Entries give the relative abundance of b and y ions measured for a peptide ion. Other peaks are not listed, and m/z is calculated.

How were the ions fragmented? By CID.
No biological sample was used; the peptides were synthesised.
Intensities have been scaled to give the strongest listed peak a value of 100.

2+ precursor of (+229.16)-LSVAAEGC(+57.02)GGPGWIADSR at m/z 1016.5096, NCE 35
343.254 [20] = b1
377.178 [8] = y3
430.286 [45] = b2
448.215 [8] = y4
529.355 [32] = b3
561.299 [18] = y5
588.267 [2] = y11(2+)
600.392 [55] = b4
671.429 [48] = b5
716.817 [5] = y14(2+)
747.378 [15] = y6
800.472 [80] = b6
801.870 [27] = y16(2+)
804.400 [2] = y7
857.493 [25] = b7
901.453 [50] = y8
958.474 [22] = y9
1074.545 [20] = b9
1131.567 [43] = b10
1175.526 [12] = y11
1228.619 [2] = b11
1232.548 [95] = y12
1285.641 [12] = b12
1361.590 [32] = y13
1432.627 [43] = y14
1471.720 [20] = b13
1503.665 [50] = y15
1584.804 [20] = b14
1602.733 [10] = y16
1655.841 [10] = b15
1689.765 [45] = y17
1770.868 [100] = b16
1857.900 [8] = b17

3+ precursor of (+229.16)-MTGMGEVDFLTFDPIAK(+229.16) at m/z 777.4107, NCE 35
329.228 [15] = y4(2+)
376.276 [19] = y1
386.742 [3] = y5(2+)
447.313 [20] = y2
460.276 [2] = y6(2+)
462.258 [1] = b2
510.800 [6] = y7(2+)
560.397 [6] = y3
567.342 [2] = y8(2+)
640.876 [3] = y9(2+)
650.320 [4] = b4
657.450 [100] = y4
698.390 [53] = y10(2+)
707.342 [13] = b5
747.924 [5] = y11(2+)
772.477 [1] = y5
836.384 [5] = b6
919.545 [18] = y6
934.987 [2] = y15(2+)
935.453 [7] = b7
1020.593 [10] = y7
1050.480 [11] = b8
1133.677 [1] = y8
1197.548 [10] = b9
1310.632 [10] = b10
1395.772 [3] = y10
1411.680 [1] = b11
1558.748 [3] = b12
1673.775 [9] = b13

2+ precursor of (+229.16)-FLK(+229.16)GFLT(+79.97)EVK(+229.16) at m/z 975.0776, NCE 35
376.276 [17] = y1
377.239 [6] = b1
475.344 [9] = y2
490.323 [3] = b2
604.387 [19] = y3
673.388 [1] = b7(2+)
730.420 [3] = y8(2+)
737.909 [7] = b8(2+)
785.401 [7] = y4
786.962 [100] = y9(2+)
847.581 [32] = b3
898.485 [6] = y5
904.602 [13] = b4
1045.553 [1] = y6
1051.670 [6] = b5
1102.575 [7] = y7
1164.755 [8] = b6
1459.833 [1] = y8
1474.811 [4] = b8
1572.917 [1] = y9
1573.880 [9] = b9

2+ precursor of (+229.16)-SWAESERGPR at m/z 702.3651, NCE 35
272.172 [7] = y2
317.202 [25] = b1
329.193 [50] = y3
451.228 [4] = y8(2+)
485.294 [71] = y4
503.282 [36] = b2
538.272 [36] = b7(2+)
544.268 [14] = y9(2+)
566.783 [11] = b8(2+)
574.319 [50] = b3
614.337 [14] = y5
615.309 [61] = b9(2+)
703.361 [14] = b4
790.393 [21] = b5
830.411 [7] = y7
901.449 [36] = y8
919.436 [100] = b6
1075.537 [25] = b7
1087.528 [11] = y9
1132.558 [7] = b8
1229.611 [18] = b9

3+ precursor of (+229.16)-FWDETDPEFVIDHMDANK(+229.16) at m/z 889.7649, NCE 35
376.276 [10] = y1
377.239 [5] = b1
472.745 [20] = y6(2+)
490.319 [8] = y2
530.258 [8] = y7(2+)
561.356 [26] = y3
563.318 [4] = b2
586.800 [6] = y8(2+)
636.334 [4] = y9(2+)
676.383 [31] = y4
678.345 [23] = b3
709.869 [8] = y10(2+)
774.390 [3] = y11(2+)
807.387 [37] = b4
822.916 [100] = y12(2+)
880.430 [9] = y13(2+)
908.435 [5] = b5
930.936 [19] = b13(2+)
944.482 [19] = y6
995.475 [12] = y15(2+)
996.456 [12] = b14(2+)
1023.462 [87] = b6
1052.988 [3] = y16(2+)
1053.969 [18] = b15(2+)
1059.509 [24] = y7
1089.488 [6] = b16(2+)
1120.515 [1] = b7
1146.028 [3] = y17(2+)
1146.510 [9] = b17(2+)
1172.593 [13] = y8
1249.557 [18] = b8
1271.661 [3] = y9
1396.626 [5] = b9
1418.730 [1] = y10
1495.694 [7] = b10
1608.778 [4] = b11
1723.805 [8] = b12

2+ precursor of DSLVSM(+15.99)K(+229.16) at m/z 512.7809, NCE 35
316.150 [24] = b3
355.209 [15] = y4(2+)
376.276 [18] = y1
411.751 [19] = y5(2+)
415.219 [42] = b4
455.267 [3] = y6(2+)
502.251 [8] = b5
523.311 [15] = y2
610.343 [100] = y3
649.286 [6] = b6
709.412 [18] = y4

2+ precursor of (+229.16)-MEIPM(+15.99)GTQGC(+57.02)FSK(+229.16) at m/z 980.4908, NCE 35
361.211 [15] = b1
376.276 [7] = y1
463.308 [9] = y2
490.253 [94] = b2
603.337 [100] = b3
610.376 [7] = y3
679.326 [12] = y10(2+)
700.390 [5] = b4
735.868 [1] = y11(2+)
770.407 [5] = y4
827.428 [20] = y5
847.426 [6] = b5
904.447 [5] = b6
955.487 [8] = y6
1005.495 [2] = b7
1056.535 [5] = y7
1113.556 [17] = y8
1133.553 [5] = b8
1190.575 [1] = b9
1260.591 [2] = y9
1350.605 [1] = b10
1357.644 [84] = y10
1470.728 [9] = y11
1497.674 [1] = b11
1584.706 [3] = b12
1599.771 [5] = y12

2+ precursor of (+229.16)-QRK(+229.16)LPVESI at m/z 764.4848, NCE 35
358.229 [2] = b1
492.840 [16] = b4(2+)
514.330 [4] = b2
541.366 [7] = b5(2+)
544.298 [4] = y5
585.874 [1] = y8(2+)
590.900 [19] = b6(2+)
655.421 [100] = b7(2+)
657.382 [3] = y6
698.937 [35] = b8(2+)
871.588 [2] = b3
984.672 [10] = b4
1014.640 [4] = y7
1170.741 [2] = y8
1180.793 [1] = b6

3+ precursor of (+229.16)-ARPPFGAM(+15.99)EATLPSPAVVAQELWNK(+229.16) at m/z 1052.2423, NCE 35
301.207 [5] = b1
376.276 [39] = y1
399.745 [2] = b5(2+)
457.308 [5] = b2
463.774 [3] = b7(2+)
490.319 [30] = y2
537.292 [3] = b8(2+)
554.361 [3] = b3
601.813 [18] = b9(2+)
637.332 [12] = b10(2+)
658.382 [6] = y9(2+)
676.398 [55] = y3
687.856 [35] = b11(2+)
742.427 [18] = y11(2+)
744.398 [83] = b12(2+)
785.943 [3] = y12(2+)
789.482 [36] = y4
792.924 [5] = b13(2+)
798.482 [9] = b5
834.470 [32] = y13(2+)
836.440 [24] = b14(2+)
855.504 [2] = b6
884.966 [6] = b15(2+)
891.012 [18] = y14(2+)
918.525 [30] = y5
920.485 [30] = b16(2+)
926.541 [11] = b7
941.535 [5] = y15(2+)
970.019 [42] = b17(2+)
977.054 [11] = y16(2+)
1019.553 [100] = b18(2+)
1041.575 [3] = y17(2+)
1055.072 [3] = b19(2+)
1073.576 [6] = b8
1115.093 [5] = y18(2+)
1117.620 [39] = y7
1119.101 [23] = b20(2+)
1150.612 [9] = y19(2+)
1179.122 [8] = y20(2+)
1183.622 [47] = b21(2+)
1202.619 [5] = b9
1216.689 [27] = y8
1240.164 [62] = b22(2+)
1252.656 [6] = y21(2+)
1273.656 [9] = b10
1315.757 [12] = y9
1333.204 [27] = b23(2+)
1349.709 [6] = y23(2+)
1374.704 [12] = b11
1386.794 [3] = y10
1390.226 [26] = b24(2+)
1427.760 [5] = y24(2+)
1483.847 [23] = y11
1487.788 [45] = b12
1570.879 [3] = y12
1584.841 [2] = b13
1667.932 [50] = y13
1671.873 [9] = b14
1839.963 [2] = b16